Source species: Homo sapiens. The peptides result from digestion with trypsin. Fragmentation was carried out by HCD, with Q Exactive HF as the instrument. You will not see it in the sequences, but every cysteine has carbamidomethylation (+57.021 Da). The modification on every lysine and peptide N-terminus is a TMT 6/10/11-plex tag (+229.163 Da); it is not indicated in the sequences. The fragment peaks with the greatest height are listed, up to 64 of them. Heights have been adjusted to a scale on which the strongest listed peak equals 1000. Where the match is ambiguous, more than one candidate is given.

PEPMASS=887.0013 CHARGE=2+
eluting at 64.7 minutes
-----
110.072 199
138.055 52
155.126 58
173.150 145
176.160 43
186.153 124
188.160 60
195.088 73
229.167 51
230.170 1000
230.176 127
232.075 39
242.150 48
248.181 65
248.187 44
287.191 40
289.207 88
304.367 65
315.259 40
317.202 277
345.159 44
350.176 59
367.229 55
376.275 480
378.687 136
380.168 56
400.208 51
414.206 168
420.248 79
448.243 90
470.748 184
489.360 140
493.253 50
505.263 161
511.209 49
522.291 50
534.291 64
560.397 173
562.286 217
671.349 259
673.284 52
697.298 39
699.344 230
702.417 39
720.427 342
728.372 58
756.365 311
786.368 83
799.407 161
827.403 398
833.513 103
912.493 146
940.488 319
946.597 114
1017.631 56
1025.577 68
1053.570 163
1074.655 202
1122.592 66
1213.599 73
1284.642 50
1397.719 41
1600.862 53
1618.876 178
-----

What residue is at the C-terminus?
Residue: lysine (K).

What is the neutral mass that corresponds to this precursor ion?
By the relation M = (m/z − 1.00728) × 2, M is 1771.988 Da.

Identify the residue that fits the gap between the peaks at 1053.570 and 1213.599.
The difference is 160.029, which corresponds to cysteine (C) with carbamidomethylation, residue mass 160.031.

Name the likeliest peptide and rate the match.
  SMGGHGALICALK	confident

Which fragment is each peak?
y1 376.275, y2 489.360, y3 560.397, y4 720.427, y5 833.513, y6 946.597, y7 1017.631, y8 1074.655, b1 317.202, b2 448.243, b3 505.263, b4 562.286, b5 699.344, b6 756.365, b6(2+) 378.687, b7 827.403, b7(2+) 414.206, b8 940.488, b8(2+) 470.748, b9 1053.570, b10 1213.599, b11 1284.642, b12 1397.719, y4-H2O 702.417, a1 289.207, a2 420.248, a4 534.291, a5 671.349, a6 728.372, a7 799.407, a8 912.493, a9 1025.577, int GH 195.088, int CA 232.075, int GAL 242.150, int ICA 345.159, immonium H 110.072, tag ion 230.170

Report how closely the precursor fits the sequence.
Calculation gives m/z 886.9994, hence an error of +2.1 ppm.

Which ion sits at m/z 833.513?
At m/z 833.513: y5, corresponding to the last 5 residues (ICALK), charge 1+.

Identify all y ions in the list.
y1, y2, y3, y4, y5, y6, y7 and y8.